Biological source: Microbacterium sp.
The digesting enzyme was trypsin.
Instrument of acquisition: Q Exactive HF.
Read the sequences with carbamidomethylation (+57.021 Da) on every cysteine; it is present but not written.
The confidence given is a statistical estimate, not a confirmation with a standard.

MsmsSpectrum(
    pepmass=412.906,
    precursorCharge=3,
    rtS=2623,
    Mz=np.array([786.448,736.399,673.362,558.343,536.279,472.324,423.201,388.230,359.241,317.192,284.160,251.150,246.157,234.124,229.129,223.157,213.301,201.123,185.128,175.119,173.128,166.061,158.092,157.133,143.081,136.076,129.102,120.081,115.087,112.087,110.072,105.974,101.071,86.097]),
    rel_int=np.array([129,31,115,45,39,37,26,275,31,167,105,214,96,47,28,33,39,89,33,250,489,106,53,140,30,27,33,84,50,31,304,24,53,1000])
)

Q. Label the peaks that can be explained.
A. 175.119 is y1+; 246.157 is y2+; 317.192 is y3+; 388.230 is y4+; 673.362 is y7+; 786.448 is y8+; 201.123 is b2+; 736.399 is b7+; 158.092 is y1-NH3+; 229.129 is y2-NH3+; 173.128 is a2+; 115.087 is internal AA-CO; 143.081 is internal AA; 157.133 is internal LA-CO; 185.128 is internal LA; 223.157 is internal IH-CO; 251.150 is internal IH; 423.201 is internal HLDG; 86.097 is imm. L/I; 110.072 is imm. H; 112.087 is imm. R-NH3

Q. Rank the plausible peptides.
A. TVIHLDGLAAAR
Confidence: very strong, 99%

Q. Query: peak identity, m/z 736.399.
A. That's b7+ at m/z 736.399, in other words the first 7 residues (TVIHLDG), charge 1+.

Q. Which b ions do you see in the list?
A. b2 and b7.

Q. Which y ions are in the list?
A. y1, y2, y3, y4, y7 and y8.